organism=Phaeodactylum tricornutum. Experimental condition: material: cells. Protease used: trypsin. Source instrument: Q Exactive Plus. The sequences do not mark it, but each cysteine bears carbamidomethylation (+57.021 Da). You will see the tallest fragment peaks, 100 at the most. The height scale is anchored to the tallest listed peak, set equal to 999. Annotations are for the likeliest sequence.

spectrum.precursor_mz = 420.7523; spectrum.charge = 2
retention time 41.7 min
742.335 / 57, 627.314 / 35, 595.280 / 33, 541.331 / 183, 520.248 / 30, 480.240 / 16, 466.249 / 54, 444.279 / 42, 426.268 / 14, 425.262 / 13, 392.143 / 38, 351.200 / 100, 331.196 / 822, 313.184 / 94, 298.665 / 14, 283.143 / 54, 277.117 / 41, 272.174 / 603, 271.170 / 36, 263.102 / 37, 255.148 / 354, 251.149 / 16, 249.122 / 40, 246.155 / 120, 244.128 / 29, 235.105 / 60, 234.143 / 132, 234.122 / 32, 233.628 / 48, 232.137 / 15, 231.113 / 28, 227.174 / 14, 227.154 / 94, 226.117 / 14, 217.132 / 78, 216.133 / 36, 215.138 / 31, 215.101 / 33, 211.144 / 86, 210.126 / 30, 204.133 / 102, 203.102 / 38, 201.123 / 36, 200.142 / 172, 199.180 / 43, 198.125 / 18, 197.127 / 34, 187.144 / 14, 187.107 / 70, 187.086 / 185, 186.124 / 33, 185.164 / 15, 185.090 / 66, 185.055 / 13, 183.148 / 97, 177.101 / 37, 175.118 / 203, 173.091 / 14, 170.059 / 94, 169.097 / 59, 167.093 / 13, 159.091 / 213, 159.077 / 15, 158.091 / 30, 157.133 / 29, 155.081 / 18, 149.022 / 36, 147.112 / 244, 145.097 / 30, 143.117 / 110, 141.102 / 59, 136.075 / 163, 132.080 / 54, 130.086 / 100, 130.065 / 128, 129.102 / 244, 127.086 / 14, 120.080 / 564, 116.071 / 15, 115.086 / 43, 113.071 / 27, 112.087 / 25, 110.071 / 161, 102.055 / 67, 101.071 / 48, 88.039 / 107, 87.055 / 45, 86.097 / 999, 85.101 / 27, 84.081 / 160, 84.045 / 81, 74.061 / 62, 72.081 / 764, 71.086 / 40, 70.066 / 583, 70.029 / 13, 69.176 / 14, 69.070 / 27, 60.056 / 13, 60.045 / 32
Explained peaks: y1 = 147.112, y2 = 234.143, y3 = 331.196, y4 = 444.279, y5 = 541.331, y5^2 = 271.170, y1-H2O = 129.102, y1-NH3 = 130.086, y2-H2O = 216.133, y3-H2O = 313.184, y4-H2O = 426.268, a2 = 272.174, imm S = 60.045, imm P = 70.066, imm K-NH3 = 84.081, imm L/I = 86.097, imm W = 159.091
Call: WIPLPSK, probability 99%
Mods: none | Chemical formula: C42H65N9O9 | Cleavages seen: 5 of 6 | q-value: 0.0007 | From protein: Uncharacterized protein (PTTT1_LOCUS22585, A0A8J9S901)
Likely interfering peptide: VDFEFGK [z=2] - y2 = 204.133, b2 = 215.101, y3 = 351.200, y4 = 480.240, y5 = 627.314, y6 = 742.335